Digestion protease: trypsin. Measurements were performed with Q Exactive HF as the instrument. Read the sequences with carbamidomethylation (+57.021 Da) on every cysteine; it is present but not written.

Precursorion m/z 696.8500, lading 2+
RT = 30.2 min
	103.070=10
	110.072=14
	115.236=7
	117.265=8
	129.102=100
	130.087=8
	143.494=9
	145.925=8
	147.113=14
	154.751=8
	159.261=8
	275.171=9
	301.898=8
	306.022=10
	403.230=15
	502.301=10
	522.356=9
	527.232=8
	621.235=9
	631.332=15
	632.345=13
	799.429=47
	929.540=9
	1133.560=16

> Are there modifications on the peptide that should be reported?
Nope.

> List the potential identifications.
MKGYNPAEVGAAGK
Conf.: 0.99

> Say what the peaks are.
y1 147.113, y3 275.171, y5 403.230, y6 502.301, y9 799.429, y12 1133.560, y1-H2O 129.102, y1-NH3 130.087

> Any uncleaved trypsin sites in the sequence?
1 altogether: after K2.

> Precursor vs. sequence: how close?
Theoretical m/z = 696.8506, thus error = -0.9 ppm.

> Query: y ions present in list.
y1, y3, y5, y6, y9 and y12.